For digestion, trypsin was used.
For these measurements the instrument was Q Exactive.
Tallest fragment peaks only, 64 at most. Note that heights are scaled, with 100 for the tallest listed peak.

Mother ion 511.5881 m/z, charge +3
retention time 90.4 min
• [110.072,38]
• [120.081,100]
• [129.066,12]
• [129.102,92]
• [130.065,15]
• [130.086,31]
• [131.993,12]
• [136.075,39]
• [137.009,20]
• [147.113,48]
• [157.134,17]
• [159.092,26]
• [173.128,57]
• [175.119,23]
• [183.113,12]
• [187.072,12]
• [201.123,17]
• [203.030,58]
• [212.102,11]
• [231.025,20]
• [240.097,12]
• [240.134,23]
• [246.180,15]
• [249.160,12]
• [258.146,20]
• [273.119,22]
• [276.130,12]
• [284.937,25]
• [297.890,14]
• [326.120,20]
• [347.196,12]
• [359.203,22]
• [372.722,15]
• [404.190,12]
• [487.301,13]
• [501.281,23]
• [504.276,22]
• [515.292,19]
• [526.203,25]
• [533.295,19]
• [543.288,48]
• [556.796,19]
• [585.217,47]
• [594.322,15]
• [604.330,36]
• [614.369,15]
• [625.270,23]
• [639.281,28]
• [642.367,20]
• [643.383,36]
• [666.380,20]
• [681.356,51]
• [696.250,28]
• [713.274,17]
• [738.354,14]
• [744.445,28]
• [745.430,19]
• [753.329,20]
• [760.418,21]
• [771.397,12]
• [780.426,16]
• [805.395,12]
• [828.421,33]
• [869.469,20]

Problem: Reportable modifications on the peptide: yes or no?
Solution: No, there is none to report.

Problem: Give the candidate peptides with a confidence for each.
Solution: SWHDVQVSNAYVK, firm, 99%

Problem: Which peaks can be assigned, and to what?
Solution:
y1+	147.113
y2+	246.180
y5+	594.322
y6+	681.356
y7+	780.426
y9++	504.276
b4+	526.203
b5+	625.270
b6+	753.329
y1-H2O+	129.102
y1-NH3+	130.086
int. SNA	273.119
imm H	110.072
imm Y	136.075
imm W	159.092
Likely also present: TREGVVQGVASVAEK [z=3] - y5+ 533.295, b5+ 543.288, y6+ 604.330, y8+ 760.418